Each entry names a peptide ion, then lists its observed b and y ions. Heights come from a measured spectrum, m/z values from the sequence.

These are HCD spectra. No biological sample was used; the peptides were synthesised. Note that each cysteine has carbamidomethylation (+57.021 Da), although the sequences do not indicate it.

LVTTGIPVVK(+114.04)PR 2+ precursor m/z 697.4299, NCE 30
• 213.160 60 b2
• 272.172 30 y2
• 314.207 20 b3
• 405.253 60 y6 2+
• 472.277 70 b5
• 514.310 30 y3
• 585.361 30 b6
• 613.378 30 y4
• 712.446 20 y5
• 809.499 999 y6
• 922.583 40 y7
• 979.605 80 y8
• 1080.652 60 y9
• 1181.700 80 y10

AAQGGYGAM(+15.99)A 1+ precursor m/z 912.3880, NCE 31
• 143.081 60 b2
• 237.090 999 y2
• 271.140 160 b3
• 308.127 290 y3
• 328.162 110 b4
• 365.149 420 y4
• 385.183 230 b5
• 528.212 559 y5
• 548.246 340 b6
• 585.234 220 y6
• 605.268 150 b7
• 642.255 260 y7
• 676.305 310 b8
• 770.314 200 y8
• 823.340 100 b9

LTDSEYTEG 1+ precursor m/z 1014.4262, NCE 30
• 205.082 302 y2
• 215.139 941 b2
• 306.130 569 y3
• 330.166 848 b3
• 417.198 743 b4
• 469.193 302 y4
• 546.241 999 b5
• 709.304 430 b6
• 810.352 232 b7

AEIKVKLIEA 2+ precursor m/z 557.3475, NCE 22
• 201.087 699 b2
• 219.098 230 y2
• 314.171 100 b3
• 332.182 50 y3
• 445.266 60 y4
• 448.302 100 b8 2+
• 457.308 999 y8 2+
• 512.824 579 b9 2+
• 521.829 160 y9 2+
• 541.334 120 b5
• 573.361 100 y5
• 669.429 60 b6
• 672.429 230 y6
• 782.513 100 b7
• 800.524 260 y7
• 895.598 490 b8
• 913.608 180 y8

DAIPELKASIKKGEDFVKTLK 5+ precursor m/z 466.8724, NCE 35
• 147.113 824 y1
• 187.071 999 b2
• 245.173 50 y4 2+
• 260.197 275 y2
• 294.708 100 y5 2+
• 300.155 100 b3
• 361.245 350 y3
• 368.242 325 y6 2+
• 388.892 50 y10 3+
• 425.755 125 y7 2+
• 431.591 75 y11 3+
• 432.262 75 b12 3+
• 451.270 175 b13 3+
• 469.285 100 y12 3+
• 489.340 425 y4
• 518.787 225 y9 2+
• 521.975 125 y14 3+
• 564.673 200 y15 3+
• 582.835 400 y10 2+
• 583.843 75 b11 2+
• 588.408 175 y5
• 602.368 375 y16 3+
• 645.382 300 y17 3+
• 646.882 200 y11 2+
• 647.890 100 b12 2+
• 677.733 899 y18 3+
• 703.424 75 y12 2+
• 735.476 100 y6
• 746.940 100 y13 2+
• 782.459 350 y14 2+
• 846.506 125 y15 2+
• 850.503 50 y7
• 903.048 100 y16 2+
• 1036.567 150 y9
• 1038.583 25 b10
• 1164.662 50 y10

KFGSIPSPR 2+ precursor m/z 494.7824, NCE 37
• 175.119 70 y1
• 272.172 70 y2
• 276.171 50 b2
• 333.192 20 b3
• 359.204 50 y3
• 420.224 20 b4
• 456.257 529 y4
• 533.308 20 b5
• 569.341 90 y5
• 656.373 110 y6
• 713.394 999 y7
• 860.462 889 y8

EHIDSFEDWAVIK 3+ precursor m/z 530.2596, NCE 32
• 147.113 500 y1
• 260.197 539 y2
• 267.109 480 b2
• 308.694 60 y5 2+
• 359.265 340 y3
• 380.193 300 b3
• 430.302 689 y4
• 495.220 210 b4
• 582.252 689 b5
• 616.382 549 y5
• 665.291 30 b11 2+
• 729.320 450 b6
• 731.409 999 y6
• 858.363 120 b7
• 860.451 569 y7
• 973.390 260 b8
• 1007.520 30 y8
• 1159.469 30 b9
• 1230.506 50 b10

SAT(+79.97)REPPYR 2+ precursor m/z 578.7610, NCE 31
• 159.076 30 b2
• 175.119 410 y1
• 409.219 350 y6 2+
• 435.235 50 y3
• 496.192 30 b4
• 532.288 999 y4
• 625.234 160 b5
• 661.330 180 y5

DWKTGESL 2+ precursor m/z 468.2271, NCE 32
• 132.102 609 y1
• 219.134 629 y2
• 302.114 190 b2
• 348.177 10 y3
• 430.208 30 b3
• 506.246 60 y5
• 531.256 90 b4
• 634.341 999 y6
• 717.320 150 b6
• 804.352 90 b7
• 820.420 20 y7